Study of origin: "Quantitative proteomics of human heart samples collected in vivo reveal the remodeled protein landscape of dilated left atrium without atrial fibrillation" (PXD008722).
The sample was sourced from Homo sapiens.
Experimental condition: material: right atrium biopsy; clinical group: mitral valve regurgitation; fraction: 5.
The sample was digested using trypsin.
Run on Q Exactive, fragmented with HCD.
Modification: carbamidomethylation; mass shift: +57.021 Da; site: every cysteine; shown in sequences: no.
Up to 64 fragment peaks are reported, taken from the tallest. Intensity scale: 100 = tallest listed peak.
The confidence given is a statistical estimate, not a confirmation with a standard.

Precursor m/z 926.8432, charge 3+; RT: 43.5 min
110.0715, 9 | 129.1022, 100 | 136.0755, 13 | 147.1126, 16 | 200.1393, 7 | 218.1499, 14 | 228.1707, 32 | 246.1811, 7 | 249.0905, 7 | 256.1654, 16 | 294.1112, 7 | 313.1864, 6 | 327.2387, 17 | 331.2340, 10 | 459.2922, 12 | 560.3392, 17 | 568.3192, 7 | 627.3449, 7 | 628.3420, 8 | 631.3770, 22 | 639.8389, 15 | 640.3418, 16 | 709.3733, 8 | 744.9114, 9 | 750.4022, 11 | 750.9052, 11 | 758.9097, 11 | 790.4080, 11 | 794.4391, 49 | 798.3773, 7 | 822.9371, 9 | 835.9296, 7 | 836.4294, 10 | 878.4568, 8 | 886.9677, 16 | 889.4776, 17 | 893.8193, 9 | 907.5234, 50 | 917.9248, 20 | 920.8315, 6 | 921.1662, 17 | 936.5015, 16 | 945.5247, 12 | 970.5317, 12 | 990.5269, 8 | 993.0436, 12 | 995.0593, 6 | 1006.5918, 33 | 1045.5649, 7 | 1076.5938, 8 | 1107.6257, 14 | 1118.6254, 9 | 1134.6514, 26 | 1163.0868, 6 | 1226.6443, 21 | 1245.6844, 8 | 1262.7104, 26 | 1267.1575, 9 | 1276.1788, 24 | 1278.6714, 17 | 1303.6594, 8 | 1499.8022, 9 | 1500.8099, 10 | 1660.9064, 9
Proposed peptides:
1. VKVGNEYVTKGQNVQQVIYATGALAK [0.99]
Mods: none
Precursor error: +0.1 ppm
Share of listed intensity explained: 77%
Backbone bonds with an ion: 20 of 25
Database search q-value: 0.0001
From protein: Myosin-7 (MYH7, P12883)
Marked peaks:
  129.1022 y1-H2O
  907.5234 y9
  794.4391 y8
  1006.5918 y10
  228.1707 b2
  1262.7104 y12
  1134.6514 y11
  1276.1788 y24++
  631.3770 y7
  1226.6443 y23++
  560.3392 y6
  921.1662 precursor-NH3+++
  327.2387 b3
  889.4776 b8
  886.9677 b16++
  256.1654 int(ALA)
  147.1126 y1
  936.5015 b17++
  218.1499 y2
  136.0755 imm(Y)
  945.5247 y18++
  993.0436 b18++
  459.2922 y5
  790.4080 b7
  750.9052 b14-NH3++ M+1
  750.4022 b14-NH3++
  758.9097 b14++
  331.2340 y3
  1118.6254 b10
  1660.9064 y16
  822.9371 b15++
  893.8193 y25+++
  1245.6844 y12-NH3
  1076.5938 y20++
  990.5269 b9
  878.4568 b16-NH3++
  709.3733 b13++
  200.1393 y2-H2O
  627.3449 b6
  313.1864 int(GALA)
  995.0593 y19++
  920.8315 precursor-H2O+++